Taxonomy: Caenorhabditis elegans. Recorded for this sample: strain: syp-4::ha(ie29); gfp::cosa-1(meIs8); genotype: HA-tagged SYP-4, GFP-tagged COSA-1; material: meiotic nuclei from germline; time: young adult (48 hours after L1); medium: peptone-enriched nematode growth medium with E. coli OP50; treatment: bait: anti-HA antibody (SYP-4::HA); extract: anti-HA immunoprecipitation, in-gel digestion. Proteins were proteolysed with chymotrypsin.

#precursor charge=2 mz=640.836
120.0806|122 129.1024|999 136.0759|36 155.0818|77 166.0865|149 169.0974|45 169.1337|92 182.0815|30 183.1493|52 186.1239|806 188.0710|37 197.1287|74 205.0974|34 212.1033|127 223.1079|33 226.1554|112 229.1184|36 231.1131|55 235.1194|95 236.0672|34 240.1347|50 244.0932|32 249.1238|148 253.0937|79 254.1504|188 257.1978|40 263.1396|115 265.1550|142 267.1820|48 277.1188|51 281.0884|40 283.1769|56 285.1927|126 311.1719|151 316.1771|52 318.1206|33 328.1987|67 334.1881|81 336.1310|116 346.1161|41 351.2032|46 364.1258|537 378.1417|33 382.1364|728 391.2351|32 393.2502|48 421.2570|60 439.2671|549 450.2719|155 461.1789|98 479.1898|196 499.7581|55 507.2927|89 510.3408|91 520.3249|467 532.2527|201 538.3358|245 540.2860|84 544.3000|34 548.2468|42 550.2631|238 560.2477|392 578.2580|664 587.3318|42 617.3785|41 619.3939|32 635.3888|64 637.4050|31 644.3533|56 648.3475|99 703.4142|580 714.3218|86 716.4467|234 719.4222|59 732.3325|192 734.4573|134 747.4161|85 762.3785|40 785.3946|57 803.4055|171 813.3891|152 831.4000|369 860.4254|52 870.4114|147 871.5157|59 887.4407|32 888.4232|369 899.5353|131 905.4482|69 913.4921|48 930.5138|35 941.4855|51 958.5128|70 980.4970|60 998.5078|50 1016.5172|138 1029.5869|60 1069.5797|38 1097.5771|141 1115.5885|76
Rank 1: EDHPVPGVGKVF
Estimated probability: 0.99
PTMs: none
Elemental formula: C59H89N15O17
Calculated mass: 1279.6561 Da
Matched intensity: 64%
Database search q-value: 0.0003
Protein's organism: Caenorhabditis elegans
Measured neutral mass: 1279.657 Da
Order not fixed by the main ion series: E1-H3, P6-G7
Interpreted peaks: y1 = 166.0865, y2 = 265.1550, y3 = 393.2502, y4 = 450.2719, y7 = 703.4142, y9 = 899.5353, b3 = 382.1364, b4 = 479.1898, b5 = 578.2580, b7 = 732.3325, b8 = 831.4000, b9 = 888.4232, b10 = 1016.5172, b11 = 1115.5885, b3-H2O = 364.1258, b4-H2O = 461.1789, b5-H2O = 560.2477, b7-H2O = 714.3218, b8-H2O = 813.3891, b9-H2O = 870.4114, b10-H2O = 998.5078, b10-H2O^2+ = 499.7581, b11-H2O = 1097.5771, a5 = 550.2631, a8 = 803.4055, a9 = 860.4254, internal-PG = 155.0818, internal-PV-CO = 169.1337, internal-GK = 186.1239, internal-PV = 197.1287, internal-HP = 235.1194, internal-DH = 253.0937, internal-VPG = 254.1504, internal-VGK = 285.1927, internal-PGVG = 311.1719, internal-HPV = 334.1881, internal-PVPG = 351.2032, internal-PGVGK = 439.2671, internal-PVPGVG = 507.2927, internal-PGVGKV = 538.3358, immonium F = 120.0806